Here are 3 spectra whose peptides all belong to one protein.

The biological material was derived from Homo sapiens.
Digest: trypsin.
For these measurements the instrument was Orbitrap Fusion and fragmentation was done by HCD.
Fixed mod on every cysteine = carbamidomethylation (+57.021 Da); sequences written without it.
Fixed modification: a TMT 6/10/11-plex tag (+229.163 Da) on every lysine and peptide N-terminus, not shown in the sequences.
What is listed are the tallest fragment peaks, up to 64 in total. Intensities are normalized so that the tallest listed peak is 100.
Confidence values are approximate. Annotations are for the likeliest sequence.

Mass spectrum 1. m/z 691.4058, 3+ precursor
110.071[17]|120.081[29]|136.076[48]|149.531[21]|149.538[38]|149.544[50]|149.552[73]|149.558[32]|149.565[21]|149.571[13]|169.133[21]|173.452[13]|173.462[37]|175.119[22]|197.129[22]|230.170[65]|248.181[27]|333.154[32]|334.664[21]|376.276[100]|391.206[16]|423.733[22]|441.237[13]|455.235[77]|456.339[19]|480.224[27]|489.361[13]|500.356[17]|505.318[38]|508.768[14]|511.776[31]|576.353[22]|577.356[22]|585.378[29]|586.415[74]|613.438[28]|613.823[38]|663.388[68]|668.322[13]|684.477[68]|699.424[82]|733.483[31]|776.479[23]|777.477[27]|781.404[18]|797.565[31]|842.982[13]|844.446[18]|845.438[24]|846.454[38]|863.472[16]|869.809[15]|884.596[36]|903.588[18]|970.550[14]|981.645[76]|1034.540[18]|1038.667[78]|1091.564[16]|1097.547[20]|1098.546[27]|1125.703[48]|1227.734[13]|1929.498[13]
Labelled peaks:
y1: 175.119
y4: 500.356
y5: 613.438
y6: 684.477
y7: 797.565
y8: 884.596
y9: 981.645
y10: 1038.667
y11: 1125.703
b2: 456.339
b3: 585.378
b4: 699.424
b5: 846.454
b7: 1034.540
b8: 1091.564
tag ion: 230.170
ID: LIENM(+15.99)TSGPSLALVLLR
ID confidence: 99%

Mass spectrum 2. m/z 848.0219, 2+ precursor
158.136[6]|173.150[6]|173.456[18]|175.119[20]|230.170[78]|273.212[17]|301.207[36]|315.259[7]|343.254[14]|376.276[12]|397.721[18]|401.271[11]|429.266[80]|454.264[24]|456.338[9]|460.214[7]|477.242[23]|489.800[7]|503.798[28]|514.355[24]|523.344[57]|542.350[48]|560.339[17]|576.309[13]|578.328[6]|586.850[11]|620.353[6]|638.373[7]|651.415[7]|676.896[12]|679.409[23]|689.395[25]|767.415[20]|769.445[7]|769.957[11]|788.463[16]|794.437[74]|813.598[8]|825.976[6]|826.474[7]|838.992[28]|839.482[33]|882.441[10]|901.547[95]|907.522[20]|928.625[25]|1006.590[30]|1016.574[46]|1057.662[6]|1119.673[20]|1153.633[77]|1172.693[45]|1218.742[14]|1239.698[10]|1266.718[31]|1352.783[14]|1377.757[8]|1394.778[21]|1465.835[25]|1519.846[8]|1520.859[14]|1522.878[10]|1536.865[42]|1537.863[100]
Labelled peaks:
y1: 376.276
y2: 523.344
y3: 638.373
y4: 767.415
y5: 882.441
y6: 1239.698
y6(2+): 620.353
y7: 1352.783
y7(2+): 676.896
b1: 343.254
b2: 456.338
b3: 813.598
b4: 928.625
b5: 1057.662
b6: 1172.693
b6(2+): 586.850
a1: 315.259
tag ion: 230.170
ID: IIKDEDFK
ID confidence: 99%

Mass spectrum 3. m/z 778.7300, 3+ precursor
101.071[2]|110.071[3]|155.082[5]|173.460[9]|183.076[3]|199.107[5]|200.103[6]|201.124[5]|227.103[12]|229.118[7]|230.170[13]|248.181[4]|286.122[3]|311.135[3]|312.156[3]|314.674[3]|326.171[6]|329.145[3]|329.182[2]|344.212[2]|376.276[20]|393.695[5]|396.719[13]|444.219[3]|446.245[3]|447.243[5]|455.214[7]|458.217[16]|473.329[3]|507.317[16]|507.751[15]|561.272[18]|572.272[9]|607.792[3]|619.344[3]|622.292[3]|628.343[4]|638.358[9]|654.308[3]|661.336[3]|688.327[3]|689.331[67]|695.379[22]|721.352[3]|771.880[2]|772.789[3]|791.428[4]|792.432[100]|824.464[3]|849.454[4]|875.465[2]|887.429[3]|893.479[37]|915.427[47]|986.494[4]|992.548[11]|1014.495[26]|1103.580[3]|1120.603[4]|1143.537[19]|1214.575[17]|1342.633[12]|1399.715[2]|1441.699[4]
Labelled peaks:
y1: 376.276
y2: 507.317
y3: 638.358
y4: 695.379
y5: 792.432
y5(2+): 396.719
y6: 893.479
y6(2+): 447.243
y7: 992.548
y8: 1120.603
b2: 446.245
b3: 561.272
b4: 689.331
b6: 915.427
b7: 1014.495
b8: 1143.537
b9: 1214.575
b10: 1342.633
b11: 1441.699
y6-H2O: 875.465
y8-NH3: 1103.580
a4: 661.336
a6: 887.429
a7: 986.494
int. PG: 155.082
int. TP: 199.107
int. AQ: 200.103
int. VT: 201.124
int. PE: 227.103
int. EV: 229.118
int. PGM: 286.122
int. EAQ-H2O: 311.135
int. PEV: 326.171
int. EAQ: 329.145
int. QVT: 329.182
int. PEVE: 455.214
int. PEVEAQ: 654.308
imm. Q: 101.071
tag ion: 230.170
ID: SEDQPEVEAQVTPGMMK
ID confidence: 99%

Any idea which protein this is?
Thioredoxin domain-containing protein 3 (NME8, Q8N427).

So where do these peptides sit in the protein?
SEDQPEVEAQVTPGMMK (252-268), IIKDEDFK (337-344), LIENMTSGPSLALVLLR (374-390).

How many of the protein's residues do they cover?
Sequence coverage is 7% (42 of 588 residues).